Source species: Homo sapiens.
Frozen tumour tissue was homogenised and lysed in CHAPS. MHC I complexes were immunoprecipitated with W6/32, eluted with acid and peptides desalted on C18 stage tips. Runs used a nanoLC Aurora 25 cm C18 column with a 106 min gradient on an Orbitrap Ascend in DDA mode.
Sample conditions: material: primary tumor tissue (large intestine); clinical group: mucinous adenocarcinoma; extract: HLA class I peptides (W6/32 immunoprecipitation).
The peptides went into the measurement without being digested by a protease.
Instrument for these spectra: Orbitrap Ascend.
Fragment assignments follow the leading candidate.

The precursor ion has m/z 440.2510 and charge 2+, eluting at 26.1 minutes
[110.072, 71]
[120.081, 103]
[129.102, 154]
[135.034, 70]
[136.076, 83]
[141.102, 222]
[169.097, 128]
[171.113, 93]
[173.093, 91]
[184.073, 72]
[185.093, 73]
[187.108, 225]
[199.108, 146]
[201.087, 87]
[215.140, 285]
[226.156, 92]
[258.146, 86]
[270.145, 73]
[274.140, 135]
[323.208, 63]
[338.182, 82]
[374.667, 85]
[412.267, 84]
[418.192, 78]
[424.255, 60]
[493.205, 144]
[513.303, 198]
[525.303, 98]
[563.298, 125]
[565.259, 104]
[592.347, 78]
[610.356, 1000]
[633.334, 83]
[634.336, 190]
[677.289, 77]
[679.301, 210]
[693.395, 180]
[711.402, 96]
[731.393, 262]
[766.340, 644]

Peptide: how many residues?
9 residues long.

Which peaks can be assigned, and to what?
| m/z | ion |
|---|---|
| 187.108 | y2 +PA |
| 513.303 | y5 +PKT |
| 610.356 | y6 +P |
| 711.402 | y7 +T |
| 169.097 | b2 +AP |
| 270.145 | b3 +T |
| 592.347 | b6 +PPK |
| 693.395 | b7 +T |
| 141.102 | a2 |
| 323.208 | internal-PPK |
| 424.255 | internal-TPPK |

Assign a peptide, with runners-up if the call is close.
APTPPKTPA (0.99)

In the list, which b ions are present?
b2, b3, b6 and b7.